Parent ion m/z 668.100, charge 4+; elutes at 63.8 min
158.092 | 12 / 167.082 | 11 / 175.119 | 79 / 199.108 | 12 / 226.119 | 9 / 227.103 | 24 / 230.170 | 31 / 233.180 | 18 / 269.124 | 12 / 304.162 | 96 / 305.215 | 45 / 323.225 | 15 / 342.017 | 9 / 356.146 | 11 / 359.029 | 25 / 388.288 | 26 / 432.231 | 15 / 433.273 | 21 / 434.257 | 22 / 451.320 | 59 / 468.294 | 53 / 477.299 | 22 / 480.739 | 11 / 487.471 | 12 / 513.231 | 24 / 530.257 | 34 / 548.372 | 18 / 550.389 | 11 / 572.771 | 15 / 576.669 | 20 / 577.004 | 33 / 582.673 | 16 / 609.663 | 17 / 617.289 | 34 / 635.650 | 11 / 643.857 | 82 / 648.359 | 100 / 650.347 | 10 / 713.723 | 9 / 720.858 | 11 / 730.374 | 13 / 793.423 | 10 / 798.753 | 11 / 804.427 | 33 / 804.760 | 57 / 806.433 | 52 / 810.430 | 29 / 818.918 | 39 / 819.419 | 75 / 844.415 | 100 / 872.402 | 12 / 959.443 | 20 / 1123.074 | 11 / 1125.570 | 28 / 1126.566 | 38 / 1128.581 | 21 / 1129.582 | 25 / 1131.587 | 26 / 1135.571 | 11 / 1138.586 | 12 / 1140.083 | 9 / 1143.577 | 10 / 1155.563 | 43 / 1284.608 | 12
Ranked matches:
- (+304.21)-EK(+304.21)S(+79.97)PVREPVDNLSPEER 99%
Modified residues: a TMTpro tag on the N-terminus, a TMTpro tag on K2 and phosphorylation on S3; Chemical formula: C99[13C]14H188N27[15N]4O40P; Monoisotopic mass: 2668.3719 Da; Explained intensity: 40%; Backbone bonds with an ion: 12 of 16; Protein match: Probable RNA-binding protein 23 (RBM23, Q86U06); Position in protein: 147-163; Organism: Homo sapiens; Observed mass: 2668.371 Da; Residues whose order the peaks leave open: K2-S3, P4-V5, P8-V9, P14-E15
Fragment matches: 844.415 (y7), 304.162 (y2), 175.119 (y1), 819.419 (y14²⁺ isotope), 468.294 (b3-H3PO4²⁺), 305.215 (cleaved tag), 1155.563 (y10), 818.918 (y14²⁺), 530.257 (y4), 617.289 (y5), 513.231 (y4-NH3), 434.257 (b1), 959.443 (y8), 730.374 (y6), 1284.608 (y11), 158.092 (y1-NH3), 356.146 (PEE internal), 720.858 (y12²⁺)

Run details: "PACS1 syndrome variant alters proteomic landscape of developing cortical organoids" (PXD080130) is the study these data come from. The sample originates from Homo sapiens. Conditions of this sample: material: cortical organoids. Digested with trypsin. Fragmentation: HCD; instrument: Orbitrap Fusion Lumos.